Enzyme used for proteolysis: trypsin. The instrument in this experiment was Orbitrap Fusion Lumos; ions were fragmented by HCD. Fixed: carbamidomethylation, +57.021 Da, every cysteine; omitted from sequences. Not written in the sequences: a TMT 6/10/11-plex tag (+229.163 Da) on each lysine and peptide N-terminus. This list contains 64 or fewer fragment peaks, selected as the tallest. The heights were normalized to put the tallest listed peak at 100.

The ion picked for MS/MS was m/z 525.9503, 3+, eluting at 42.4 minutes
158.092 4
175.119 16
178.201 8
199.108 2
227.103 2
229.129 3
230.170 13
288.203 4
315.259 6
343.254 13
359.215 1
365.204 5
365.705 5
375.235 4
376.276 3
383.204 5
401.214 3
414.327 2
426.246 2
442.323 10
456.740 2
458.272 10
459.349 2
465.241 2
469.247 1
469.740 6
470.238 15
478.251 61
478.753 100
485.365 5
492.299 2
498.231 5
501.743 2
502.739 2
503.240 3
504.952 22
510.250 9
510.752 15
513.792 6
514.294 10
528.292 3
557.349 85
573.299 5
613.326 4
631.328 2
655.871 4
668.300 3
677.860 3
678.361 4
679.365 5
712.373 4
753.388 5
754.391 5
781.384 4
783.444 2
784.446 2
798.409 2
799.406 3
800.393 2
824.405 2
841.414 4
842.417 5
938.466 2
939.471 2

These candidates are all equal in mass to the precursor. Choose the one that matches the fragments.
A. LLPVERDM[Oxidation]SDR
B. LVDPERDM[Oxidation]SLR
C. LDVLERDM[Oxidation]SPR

B
b and y ions that find a matching peak: 2 for A, 8 for B and 5 for C.

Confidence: 99%
Peak identities:
- 158.09: y1-17
- 175.12: y1
- 230.17: intact tag
- 288.20: y2
- 315.26: a1
- 343.25: b1
- 375.24: y3
- 383.20: int. PER
- 414.33: a2
- 442.32: b2
- 458.27: y4-64
- 478.25: y8-64^2
- 498.23: int. DPER
- 510.25: y8^2
- 557.35: b3
- 573.30: y5-64
- 783.44: b5